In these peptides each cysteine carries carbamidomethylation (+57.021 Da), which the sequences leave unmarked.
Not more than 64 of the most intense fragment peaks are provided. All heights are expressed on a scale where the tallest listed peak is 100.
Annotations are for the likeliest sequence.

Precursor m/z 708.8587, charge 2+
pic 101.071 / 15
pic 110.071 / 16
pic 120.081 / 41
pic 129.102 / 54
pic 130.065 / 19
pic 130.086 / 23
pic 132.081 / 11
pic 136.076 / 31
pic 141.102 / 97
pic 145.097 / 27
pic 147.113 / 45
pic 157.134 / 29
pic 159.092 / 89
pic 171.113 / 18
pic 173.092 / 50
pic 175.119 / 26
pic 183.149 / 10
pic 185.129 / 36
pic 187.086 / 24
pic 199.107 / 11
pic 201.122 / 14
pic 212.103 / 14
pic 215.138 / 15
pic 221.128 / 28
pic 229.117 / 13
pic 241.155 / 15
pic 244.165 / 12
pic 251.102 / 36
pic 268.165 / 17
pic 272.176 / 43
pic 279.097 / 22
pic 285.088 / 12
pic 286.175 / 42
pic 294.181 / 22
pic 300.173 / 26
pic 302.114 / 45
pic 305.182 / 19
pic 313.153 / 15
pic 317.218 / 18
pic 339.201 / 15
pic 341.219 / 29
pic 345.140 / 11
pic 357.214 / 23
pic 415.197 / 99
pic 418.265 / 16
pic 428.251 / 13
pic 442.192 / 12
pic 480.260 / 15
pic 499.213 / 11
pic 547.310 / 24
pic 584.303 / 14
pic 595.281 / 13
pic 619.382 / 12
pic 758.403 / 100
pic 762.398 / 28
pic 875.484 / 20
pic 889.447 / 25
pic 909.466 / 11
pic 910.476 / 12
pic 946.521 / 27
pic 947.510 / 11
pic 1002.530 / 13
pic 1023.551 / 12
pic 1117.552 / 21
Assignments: y1 = 147.113, y3 = 317.218, y5 = 547.310, y7 = 758.403, y8 = 889.447, y9 = 1002.530, y10 = 1117.552, b2 = 300.173, b3 = 415.197, y1-H2O = 129.102, y1-NH3 = 130.086, y4-H2O = 428.251, a2 = 272.176, int PNT = 313.153, int NTE = 345.140, int PNTE = 442.192, int PNTEG = 499.213, imm. W = 159.092
Best hit: IWDLMPNTEGIK
Probability: 90%
Chemical formula: C64H101N15O19S
Calculated mass: 1415.7119 Da
Explained intensity: 38%
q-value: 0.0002
Source protein: Eukaryotic translation initiation factor 3 subunit C (nip-1, Q7SBD4)
Position in protein: 703-714
Organism: Neurospora crassa
Precursor neutral mass: 1415.703 Da
Order not fixed by the main ion series: I1-W2, P6-N7, T8-E9, G10-I11

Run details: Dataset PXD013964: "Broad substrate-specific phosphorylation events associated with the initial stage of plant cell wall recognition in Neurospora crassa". Organism(s): Neurospora crassa. Digest: trypsin. Note that the instrument was Q Exactive.